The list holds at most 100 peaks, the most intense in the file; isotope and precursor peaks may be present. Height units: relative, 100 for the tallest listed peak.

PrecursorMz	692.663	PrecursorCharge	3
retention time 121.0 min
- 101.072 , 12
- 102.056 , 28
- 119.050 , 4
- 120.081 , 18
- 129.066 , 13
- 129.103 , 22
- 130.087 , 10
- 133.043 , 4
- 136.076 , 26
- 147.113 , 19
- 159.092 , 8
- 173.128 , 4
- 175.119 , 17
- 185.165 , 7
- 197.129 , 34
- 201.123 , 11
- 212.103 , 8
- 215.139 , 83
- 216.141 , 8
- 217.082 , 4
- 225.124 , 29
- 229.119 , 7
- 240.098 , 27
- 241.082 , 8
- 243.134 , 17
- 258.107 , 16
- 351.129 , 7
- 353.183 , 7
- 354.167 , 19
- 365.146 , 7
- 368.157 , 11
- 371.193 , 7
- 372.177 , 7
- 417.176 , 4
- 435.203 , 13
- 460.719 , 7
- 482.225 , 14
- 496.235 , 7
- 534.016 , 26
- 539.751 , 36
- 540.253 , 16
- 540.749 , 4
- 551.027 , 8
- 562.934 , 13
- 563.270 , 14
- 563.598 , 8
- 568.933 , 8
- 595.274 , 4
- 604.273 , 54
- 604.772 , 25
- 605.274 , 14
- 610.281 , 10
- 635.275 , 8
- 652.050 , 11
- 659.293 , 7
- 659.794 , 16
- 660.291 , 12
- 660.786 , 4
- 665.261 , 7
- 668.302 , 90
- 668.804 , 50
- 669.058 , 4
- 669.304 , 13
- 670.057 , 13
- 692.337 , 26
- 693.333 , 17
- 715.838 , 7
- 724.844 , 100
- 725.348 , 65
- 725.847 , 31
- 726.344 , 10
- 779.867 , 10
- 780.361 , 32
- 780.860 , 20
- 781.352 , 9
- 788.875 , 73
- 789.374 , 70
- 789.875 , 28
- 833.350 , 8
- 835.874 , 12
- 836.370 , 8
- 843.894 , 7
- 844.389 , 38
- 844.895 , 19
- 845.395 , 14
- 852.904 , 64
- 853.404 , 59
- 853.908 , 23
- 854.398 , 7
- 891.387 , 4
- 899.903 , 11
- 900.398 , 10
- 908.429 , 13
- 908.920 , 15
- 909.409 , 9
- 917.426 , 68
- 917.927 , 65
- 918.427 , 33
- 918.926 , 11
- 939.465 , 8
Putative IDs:
1. ELEQQLQESAREAEMER [0.99]
Chemical formula: C83H138N26O34S
Calculated monoisotopic mass: 2074.9589 Da
Explained intensity: 75%
Bonds covered: 11 of 16
Protein's organism: Homo sapiens
Ion assignments:
Imm-Q: 101.072
a1: 102.056
y1: 175.119
a2: 215.139
a2 13C: 216.141
ES internal: 217.082
b2-H2O: 225.124
EQ-H2O internal: 240.098
b2: 243.134
EQ internal: 258.107
LEQ-H2O internal: 353.183
b3-H2O: 354.167
LEQ internal: 371.193
b3: 372.177
y3: 435.203
y7^2+: 460.719
b4-H2O: 482.225
y8^2+: 496.235
y9^2+: 539.751
y9^2+ 13C: 540.253
y10^2+: 604.273
y10^2+ 13C: 604.772
y10^2+ 13C2: 605.274
b5-H2O: 610.281
y11-H2O^2+: 659.293
y11-NH3^2+: 659.794
y11-NH3^2+ 13C: 660.291
y11-NH3^2+ 13C2: 660.786
y11^2+: 668.302
y11^2+ 13C: 668.804
y11^2+ 13C2: 669.304
y12-H2O^2+: 715.838
y12^2+: 724.844
y12^2+ 13C: 725.348
y12^2+ 13C2: 725.847
y12^2+ 13C3: 726.344
y13-H2O^2+: 779.867
y13-NH3^2+: 780.361
y13-NH3^2+ 13C: 780.860
y13^2+: 788.875
y13^2+ 13C: 789.374
y13^2+ 13C2: 789.875
y14-H2O^2+: 843.894
y14-NH3^2+: 844.389
y14-NH3^2+ 13C: 844.895
y14-NH3^2+ 13C2: 845.395
y14^2+: 852.904
y14^2+ 13C: 853.404
y14^2+ 13C2: 853.908
y15^2+: 917.426
y15^2+ 13C: 917.927
y15^2+ 13C2: 918.427
y15^2+ 13C3: 918.926

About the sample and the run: Organism of origin: Homo sapiens. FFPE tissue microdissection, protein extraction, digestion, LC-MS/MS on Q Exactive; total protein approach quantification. Recorded for this sample: material: colorectal tissue, microdissected cells (FFPE); clinical group: adenoma. The peptides result from digestion with trypsin. Spectra were acquired by HCD fragmentation.